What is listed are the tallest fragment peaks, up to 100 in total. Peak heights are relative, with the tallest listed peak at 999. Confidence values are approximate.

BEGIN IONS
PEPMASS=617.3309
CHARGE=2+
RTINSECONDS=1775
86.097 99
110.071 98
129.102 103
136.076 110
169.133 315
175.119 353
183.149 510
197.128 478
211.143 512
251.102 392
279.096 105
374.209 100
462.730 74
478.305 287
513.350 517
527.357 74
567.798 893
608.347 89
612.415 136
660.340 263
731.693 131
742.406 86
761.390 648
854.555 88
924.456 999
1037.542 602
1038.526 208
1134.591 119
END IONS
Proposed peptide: VPLYTQK[GG]DR, probability 99%
PTMs: a diglycine remnant of ubiquitin on K7 | Molecular formula: C54H88N16O17 | Monoisotopic mass: 1232.6513 Da | Explained intensity: 72% | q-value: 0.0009 | Source protein: Tudor-interacting repair regulator protein (Nudt16l1, Q8VHN8) | Neutral mass: 1232.647 Da | Order taken from the database: Q6-D8
Fragment ions: 86.097: imm(L/I), 136.076: imm(Y), 169.133: a2, 175.119: y1, 183.149: int PL-28, 197.128: b2, 211.143: int PL, 374.209: int PLY, 462.730: y6^2+, 567.798: y8^2+, 660.340: y4, 761.390: y5, 924.456: y6, 1037.542: y7, 1134.591: y8

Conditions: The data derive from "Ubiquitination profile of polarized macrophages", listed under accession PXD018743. Sampled organism(s): Mus musculus. Experimental condition: material: macrophages; treatment: lipopolysaccharide; extract: K-ε-GG ubiquitin remnant peptide enrichment. The peptides result from digestion with trypsin. Fragment spectra were generated by HCD and measured on Q Exactive.